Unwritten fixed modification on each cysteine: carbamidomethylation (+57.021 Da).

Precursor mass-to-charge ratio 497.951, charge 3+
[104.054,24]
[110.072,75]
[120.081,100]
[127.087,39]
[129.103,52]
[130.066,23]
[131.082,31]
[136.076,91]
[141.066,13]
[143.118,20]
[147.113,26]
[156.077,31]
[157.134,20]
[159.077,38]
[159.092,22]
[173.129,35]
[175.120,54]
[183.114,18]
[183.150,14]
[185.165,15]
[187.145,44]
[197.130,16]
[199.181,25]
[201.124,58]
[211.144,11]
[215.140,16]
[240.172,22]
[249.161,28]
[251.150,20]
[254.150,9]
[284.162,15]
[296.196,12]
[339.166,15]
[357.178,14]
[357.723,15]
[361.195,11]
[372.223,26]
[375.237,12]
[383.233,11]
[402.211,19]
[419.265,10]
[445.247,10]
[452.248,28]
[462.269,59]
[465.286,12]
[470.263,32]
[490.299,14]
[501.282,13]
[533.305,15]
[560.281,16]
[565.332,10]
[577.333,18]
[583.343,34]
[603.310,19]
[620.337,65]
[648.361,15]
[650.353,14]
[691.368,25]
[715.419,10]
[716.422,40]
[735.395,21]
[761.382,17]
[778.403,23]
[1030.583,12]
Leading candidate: ISVTSLLSASASGK(+43.01)K [0.90]
Mods: carbamylation on K14
Molecular formula: C63H114N18O23
Monoisotopic mass: 1490.8304 Da
Share of listed intensity explained: 31%
Bond coverage: 8 of 14
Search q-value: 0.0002
Source protein: Aspartate-semialdehyde dehydrogenase (HWQ14_11910, A0A7H8UEE9)
Observed mass: 1490.831 Da
Peak assignments:
- 620.337: y6
- 462.269: y4
- 201.124: b2
- 129.103: y1-H2O
- 173.129: a2
- 583.343: b6-H2O
- 470.263: b5-H2O
- 147.113: y1
- 691.368: y7
- 778.403: y8
- 603.310: y6-NH3
- 183.114: b2-H2O
- 761.382: y8-NH3
- 533.305: y5
- 1030.583: b11
- 375.237: y3
- 383.233: b4-H2O
- 445.247: y4-NH3

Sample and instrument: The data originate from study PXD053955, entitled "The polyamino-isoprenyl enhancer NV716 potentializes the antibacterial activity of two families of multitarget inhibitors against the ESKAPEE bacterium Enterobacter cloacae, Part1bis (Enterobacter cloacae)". The sample was sourced from Enterobacter cloacae. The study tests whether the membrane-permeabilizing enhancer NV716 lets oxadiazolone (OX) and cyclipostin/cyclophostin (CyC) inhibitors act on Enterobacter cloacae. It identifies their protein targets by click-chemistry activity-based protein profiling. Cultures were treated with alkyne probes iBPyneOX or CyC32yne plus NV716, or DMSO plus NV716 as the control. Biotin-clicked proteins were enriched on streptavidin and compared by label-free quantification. Conditions of this sample: strain: ATCC 23355; material: cell lysate; extract: streptavidin enrichment of click-labelled proteins. The sample was digested using trypsin. Mass spectrometer used: Q Exactive Plus. Processing: isotope clusters collapsed and converted to charge 1; other peaks left as measured.